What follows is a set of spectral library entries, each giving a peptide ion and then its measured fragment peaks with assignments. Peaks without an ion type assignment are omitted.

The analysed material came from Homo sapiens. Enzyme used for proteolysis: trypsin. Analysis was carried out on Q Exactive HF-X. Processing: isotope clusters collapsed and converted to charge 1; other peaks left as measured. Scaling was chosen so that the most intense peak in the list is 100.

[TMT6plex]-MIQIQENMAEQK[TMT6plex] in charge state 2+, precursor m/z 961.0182
(101.071,2) [immonium Q],
(230.171,100) [whole tag],
(242.150,6) [int(IQ)],
(258.109,2) [int(QE)],
(333.216,16) [a1],
(361.211,42) [b1],
(371.192,2) [int(IQE)],
(376.276,34) [y1],
(446.301,7) [a2],
(474.296,25) [b2],
(487.308,3) [y2-NH3],
(504.335,16) [y2],
(574.360,6) [a3],
(602.355,39) [b3],
(615.368,2) [y3-H2O],
(633.378,9) [y3],
(687.443,4) [a4],
(704.416,10) [y4],
(715.439,13) [b4],
(815.503,2) [a5],
(835.457,5) [y5],
(843.498,8) [b5],
(944.545,2) [a6],
(949.499,8) [y6],
(972.539,8) [b6],
(1078.543,7) [y7],
(1086.582,9) [b7],
(1189.569,4) [y8-NH3],
(1206.602,8) [y8],
(1217.629,4) [b8],
(1288.662,3) [b9],
(1319.684,6) [y9],
(1417.703,3) [b10],
(1430.716,3) [y10-NH3],
(1447.744,5) [y10],
(1560.826,4) [y11],
(1921.034,35) [p]
Posterior probability: 99%

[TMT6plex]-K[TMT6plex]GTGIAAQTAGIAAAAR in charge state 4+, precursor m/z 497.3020
(101.071,8) [immonium Q],
(112.087,3) [immonium R-NH3],
(115.087,7) [int(AA-CO)],
(143.082,11) [int(AA)],
(143.118,13) [int(GI-CO)],
(157.134,4) [int(IA-CO)],
(158.093,9) [y1-NH3],
(159.077,14) [int(GT)],
(171.113,5) [int(GI)],
(173.093,3) [int(TA)],
(175.119,28) [y1],
(185.129,3) [int(IA)],
(212.104,5) [int(QT-H2O)],
(214.119,8) [int(AAA)],
(229.130,6) [y2-NH3],
(230.114,3) [int(QT)],
(230.171,36) [whole tag],
(242.151,6) [int(GIA)],
(246.157,3) [y2],
(256.165,4) [int(IAA)],
(300.168,5) [y3-NH3],
(317.194,6) [y3],
(388.231,18) [y4],
(459.269,42) [y5],
(572.353,6) [y6],
(629.375,34) [y7],
(700.412,9) [y8],
(802.521,22) [b4],
(887.611,39) [a5],
(915.605,53) [b5],
(958.648,12) [a6],
(969.617,5) [b6-NH3],
(986.643,100) [b6],
(1029.686,8) [a7],
(1057.681,62) [b7],
(1157.744,11) [a8],
(1185.739,39) [b8],
(1268.774,28) [b9-H2O],
(1286.789,12) [b9],
(1339.811,4) [b10-H2O],
(1357.823,3) [b10],
(1414.847,7) [b11]
Posterior probability: 99%

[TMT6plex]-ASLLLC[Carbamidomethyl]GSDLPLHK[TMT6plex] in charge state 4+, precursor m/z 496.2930
(110.071,17) [immonium H],
(133.043,22) [immonium C(cam)],
(145.061,1) [int(GS)],
(183.113,1) [int(SL-H2O)],
(183.150,10) [int(LP-CO)],
(185.056,1) [int(SD-H2O)],
(190.065,3) [int(C[Carbamidomethyl]G-CO)],
(201.124,2) [int(SL)],
(203.067,1) [int(SD)],
(211.145,5) [int(LP)],
(218.060,7) [int(C[Carbamidomethyl]G)],
(230.171,30) [whole tag],
(242.078,10) [int(GSD-H2O)],
(246.128,1) [int(LC[Carbamidomethyl]-CO)],
(251.151,2) [int(LH)],
(260.088,10) [int(GSD)],
(273.213,4) [a1],
(274.122,2) [int(LC[Carbamidomethyl])],
(287.081,2) [int(C[Carbamidomethyl]GS-H2O)],
(301.208,12) [b1],
(305.092,6) [int(C[Carbamidomethyl]GS)],
(348.203,3) [int(PLH)],
(360.245,7) [a2],
(370.229,4) [b2-H2O],
(373.173,2) [int(GSDL)],
(376.277,53) [y1],
(388.240,50) [b2],
(420.119,16) [int(C[Carbamidomethyl]GSD)],
(473.330,27) [a3],
(483.314,9) [b3-H2O],
(501.325,100) [b3],
(513.336,98) [y2],
(586.414,10) [a4],
(614.409,75) [b4],
(626.420,22) [y3],
(699.498,1) [a5],
(705.463,2) [y4-H2O],
(723.473,85) [y4],
(727.494,10) [b5],
(836.557,11) [y5],
(1038.616,2) [y7],
(1077.626,2) [y8-H2O],
(1095.639,9) [y8],
(1255.670,7) [y9]
Posterior probability: 99%

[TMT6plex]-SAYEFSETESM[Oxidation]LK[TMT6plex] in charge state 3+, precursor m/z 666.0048
(102.055,18) [immonium E],
(120.081,40) [immonium F],
(136.076,10) [immonium Y],
(230.171,100) [whole tag],
(317.203,5) [b1],
(360.245,3) [a2],
(376.277,59) [y1],
(388.241,13) [b2],
(489.361,31) [y2],
(523.310,3) [a3],
(551.305,19) [b3],
(572.399,7) [y3-CH4SO],
(636.397,3) [y3],
(652.353,9) [a4],
(659.431,23) [y4-CH4SO],
(680.348,52) [b4],
(723.430,7) [y4],
(788.475,5) [y5-CH4SO],
(799.422,4) [a5],
(827.417,20) [b5],
(889.521,3) [y6-CH4SO],
(896.438,7) [b6-H2O],
(914.448,5) [b6],
(915.452,5) [b6 M+1]
Posterior probability: 99%